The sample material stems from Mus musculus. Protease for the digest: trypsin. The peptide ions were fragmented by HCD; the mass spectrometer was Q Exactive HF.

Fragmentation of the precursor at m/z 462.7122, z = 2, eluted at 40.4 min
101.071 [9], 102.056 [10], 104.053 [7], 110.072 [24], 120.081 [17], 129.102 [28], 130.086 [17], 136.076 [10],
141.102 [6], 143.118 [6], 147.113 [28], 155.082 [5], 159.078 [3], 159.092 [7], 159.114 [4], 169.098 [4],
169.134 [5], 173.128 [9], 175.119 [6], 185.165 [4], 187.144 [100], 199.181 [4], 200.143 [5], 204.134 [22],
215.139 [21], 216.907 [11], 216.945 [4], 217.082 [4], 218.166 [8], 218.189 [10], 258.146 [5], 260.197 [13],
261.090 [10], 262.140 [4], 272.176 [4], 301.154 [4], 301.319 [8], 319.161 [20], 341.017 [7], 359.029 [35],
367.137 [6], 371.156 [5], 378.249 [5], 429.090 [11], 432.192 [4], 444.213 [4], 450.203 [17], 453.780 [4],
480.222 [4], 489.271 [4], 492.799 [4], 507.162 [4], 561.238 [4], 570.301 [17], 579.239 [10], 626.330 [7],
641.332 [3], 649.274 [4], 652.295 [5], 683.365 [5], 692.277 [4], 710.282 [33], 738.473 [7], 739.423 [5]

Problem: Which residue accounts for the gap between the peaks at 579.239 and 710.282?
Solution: The step is 131.043; methionine (M) has residue mass 131.040 and matches it.

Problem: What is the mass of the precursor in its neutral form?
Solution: 923.410 Da. Working: subtract the proton mass 1.00728 from the m/z, then multiply by 2.

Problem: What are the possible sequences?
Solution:
1. TLMEMN(deam)GK 0.99

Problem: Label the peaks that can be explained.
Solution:
y1	147.113
y2	204.134
y3	319.161
y4	450.203
y5	579.239
y6	710.282
b2	215.139
y1-H2O	129.102
y1-NH3	130.086
y4-H2O	432.192
y5-H2O	561.238
y6-H2O	692.277
a2	187.144
internal-ME	261.090
E immonium	102.056
M immonium	104.053

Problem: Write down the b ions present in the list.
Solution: b2.

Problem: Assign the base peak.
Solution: The ion observed at m/z 187.144 is a2. It represents the first 2 residues (TL), charge 1+, minus CO.

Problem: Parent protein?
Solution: Serine/threonine-protein phosphatase 2A 56 kDa regulatory subunit alpha isoform (Ppp2r5a, Q6PD03), residues 421 to 428.

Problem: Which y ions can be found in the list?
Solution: y1, y2, y3, y4, y5 and y6.